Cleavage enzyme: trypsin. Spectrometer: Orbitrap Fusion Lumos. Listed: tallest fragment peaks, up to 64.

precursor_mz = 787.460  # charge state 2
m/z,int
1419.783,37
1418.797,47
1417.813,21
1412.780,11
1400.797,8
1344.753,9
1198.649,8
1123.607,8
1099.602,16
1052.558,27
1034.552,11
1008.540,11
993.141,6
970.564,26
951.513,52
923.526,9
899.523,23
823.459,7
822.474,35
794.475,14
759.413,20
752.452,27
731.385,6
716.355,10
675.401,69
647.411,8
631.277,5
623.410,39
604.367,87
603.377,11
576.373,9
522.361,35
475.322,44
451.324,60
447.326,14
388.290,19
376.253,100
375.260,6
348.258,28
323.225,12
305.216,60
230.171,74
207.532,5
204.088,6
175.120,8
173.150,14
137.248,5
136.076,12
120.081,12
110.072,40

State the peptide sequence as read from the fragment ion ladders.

A precursor at m/z 787.460 with charge 2+ means a neutral mass of 1572.905 Da.

The y series goes from the C-terminus, and its starting value is water plus a proton (19.018):
y1 451.324: +432.306 = K(+304.21)
y2 522.361: +71.037 = A
y3 623.410: +101.049 = T
y4 752.452: +129.042 = E
y5 899.523: +147.071 = F
y6 970.564: +71.041 = A
y7 1099.602: +129.038 = E
From the last y ion to the whole peptide (MH+): 474.31 = a gap that may be A + V, or G + L/I, after taking off the terminal +304.21 (this step gives no order)

Reading the b ions from the N-terminus, with a proton (1.007) as the start:
b1 376.253: +375.246 = A with the terminal +304.21
b2 475.322: +99.069 = V
b3 604.367: +129.045 = E
b4 675.401: +71.034 = A
b5 822.474: +147.073 = F
b6 951.513: +129.039 = E
b7 1052.558: +101.045 = T
b8 1123.607: +71.049 = A
Remainder from the last b ion to MH+ minus water: 432.30 = K(+304.21)

Peptide match [+304.2071]-AVEAFETAK[+304.2071]; calc. mass 1572.901 Da.

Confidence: 0.99
Annotation:
451.324 y1
522.361 y2
623.410 y3
752.452 y4
899.523 y5
970.564 y6
1099.602 y7
376.253 b1
475.322 b2
604.367 b3
675.401 b4
822.474 b5
951.513 b6
1052.558 b7
1123.607 b8
1034.552 b7-H2O
348.258 a1
447.326 a2
576.373 a3
647.411 a4
794.475 a5
923.526 a6
120.081 Imm-F
305.216 intact tag